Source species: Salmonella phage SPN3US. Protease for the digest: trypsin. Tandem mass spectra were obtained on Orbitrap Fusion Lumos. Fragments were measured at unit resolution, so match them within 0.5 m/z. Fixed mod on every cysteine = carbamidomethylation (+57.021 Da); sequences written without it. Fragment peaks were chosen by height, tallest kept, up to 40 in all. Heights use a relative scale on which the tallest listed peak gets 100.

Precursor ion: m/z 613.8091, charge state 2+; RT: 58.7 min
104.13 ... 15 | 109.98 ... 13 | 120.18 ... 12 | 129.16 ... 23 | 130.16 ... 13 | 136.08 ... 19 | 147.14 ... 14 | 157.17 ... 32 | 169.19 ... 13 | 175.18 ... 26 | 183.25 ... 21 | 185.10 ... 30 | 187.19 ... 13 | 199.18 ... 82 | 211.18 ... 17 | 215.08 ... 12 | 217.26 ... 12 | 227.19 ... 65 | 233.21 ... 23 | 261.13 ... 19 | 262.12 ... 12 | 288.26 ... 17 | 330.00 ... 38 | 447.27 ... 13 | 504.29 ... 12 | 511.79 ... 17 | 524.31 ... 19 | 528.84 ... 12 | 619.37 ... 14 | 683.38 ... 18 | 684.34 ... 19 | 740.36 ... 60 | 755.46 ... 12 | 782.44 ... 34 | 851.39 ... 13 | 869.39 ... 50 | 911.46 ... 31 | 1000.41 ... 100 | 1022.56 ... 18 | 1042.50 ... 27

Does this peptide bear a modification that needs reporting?
Negative.

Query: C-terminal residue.
Residue: arginine (R).

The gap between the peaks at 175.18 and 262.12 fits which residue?
The observed gap, 86.94, agrees with the residue mass of serine (S), 87.03.

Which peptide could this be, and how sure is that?
#1 LLMESEVYSR: 0.99

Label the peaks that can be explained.
immonium M = 104.13; immonium Y = 136.08; y1-H2O = 157.17; y1 = 175.18; a2 = 199.18; b2 = 227.19; y2 = 262.12; y4 = 524.31; y6 = 740.36; y7-H2O = 851.39; y7 = 869.39; y8 = 1000.41

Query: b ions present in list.
b2.